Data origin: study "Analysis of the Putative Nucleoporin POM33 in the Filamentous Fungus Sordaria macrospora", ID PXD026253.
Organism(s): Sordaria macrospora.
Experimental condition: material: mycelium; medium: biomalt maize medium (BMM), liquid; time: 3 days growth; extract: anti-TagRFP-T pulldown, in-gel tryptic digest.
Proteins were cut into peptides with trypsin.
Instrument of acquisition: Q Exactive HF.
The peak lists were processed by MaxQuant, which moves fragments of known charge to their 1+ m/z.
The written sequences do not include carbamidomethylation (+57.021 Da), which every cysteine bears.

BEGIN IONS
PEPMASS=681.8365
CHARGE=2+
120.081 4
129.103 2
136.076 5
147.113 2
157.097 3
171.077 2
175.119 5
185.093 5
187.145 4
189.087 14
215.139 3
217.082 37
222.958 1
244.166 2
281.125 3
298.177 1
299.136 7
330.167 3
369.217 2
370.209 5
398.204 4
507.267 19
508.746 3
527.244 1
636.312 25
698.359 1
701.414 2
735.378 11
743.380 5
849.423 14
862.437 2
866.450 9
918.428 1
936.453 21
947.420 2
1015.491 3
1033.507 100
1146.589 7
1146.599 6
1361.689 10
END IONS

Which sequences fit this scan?
SELPSNVEGGAFR
Estimated probability: 0.99

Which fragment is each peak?
175.119 -> y1; 507.267 -> y5; 636.312 -> y6; 735.378 -> y7; 849.423 -> y8; 936.453 -> y9; 1033.507 -> y10; 1146.589 -> y11; 217.082 -> b2; 330.167 -> b3; 1015.491 -> y10-H2O; 508.746 -> y10-NH3 2+; 189.087 -> a2; 157.097 -> int PS-CO; 185.093 -> int PS; 281.125 -> int PSN-H2O; 298.177 -> int LPS; 299.136 -> int PSN; 398.204 -> int PSNV; 527.244 -> int PSNVE; 120.081 -> immonium F